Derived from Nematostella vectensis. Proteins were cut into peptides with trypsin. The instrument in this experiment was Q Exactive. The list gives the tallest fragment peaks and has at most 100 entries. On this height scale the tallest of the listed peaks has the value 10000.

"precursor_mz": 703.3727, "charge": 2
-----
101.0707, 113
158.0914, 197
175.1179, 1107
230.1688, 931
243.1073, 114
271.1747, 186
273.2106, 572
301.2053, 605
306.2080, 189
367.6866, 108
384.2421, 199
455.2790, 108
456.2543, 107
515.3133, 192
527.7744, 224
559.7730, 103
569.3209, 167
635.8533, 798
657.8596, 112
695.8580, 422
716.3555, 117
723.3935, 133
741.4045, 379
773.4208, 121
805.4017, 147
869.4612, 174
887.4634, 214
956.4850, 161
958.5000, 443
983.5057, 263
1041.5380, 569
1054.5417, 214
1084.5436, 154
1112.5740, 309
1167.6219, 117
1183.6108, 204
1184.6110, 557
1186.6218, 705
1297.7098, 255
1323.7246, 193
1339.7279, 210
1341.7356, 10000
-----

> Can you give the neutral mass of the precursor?
The calculation (m/z − 1.00728) × 2 returns 1404.731 Da.

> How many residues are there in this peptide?
Its length is 11 residues.

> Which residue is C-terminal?
R = arginine.

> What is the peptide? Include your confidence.
(tmt)-AM(ox)ANTAQNALR [very high, 99%]

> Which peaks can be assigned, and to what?
immonium Q 101.0707; y(1)-NH3 158.0914; y(1) 175.1179; whole tag 230.1688; y(2)-NH3 271.1747; a(1) 273.2106; b(1) 301.2053; b(2)-CH4SO 384.2421; b(3)-CH4SO 455.2790; y(4)-NH3 456.2543; b(4)-CH4SO 569.3209; b(5)-H2O 716.3555; b(6)-CH4SO 741.4045; y(7) 773.4208; b(6) 805.4017; y(8)-H2O 869.4612; y(8) 887.4634; y(9) 958.5000; b(8)-CH4SO 983.5057; y(10)-CH4SO 1041.5380; b(9)-CH4SO 1054.5417; b(10)-CH4SO 1167.6219

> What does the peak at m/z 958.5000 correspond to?
Peak at m/z 958.5000, assigned y(9): the last 9 residues (ANTAQNALR), charge 1+.

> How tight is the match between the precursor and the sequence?
Theoretical m/z = 703.3746, thus error = -2.7 ppm.

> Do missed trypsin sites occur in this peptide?
Missed cleavages: none.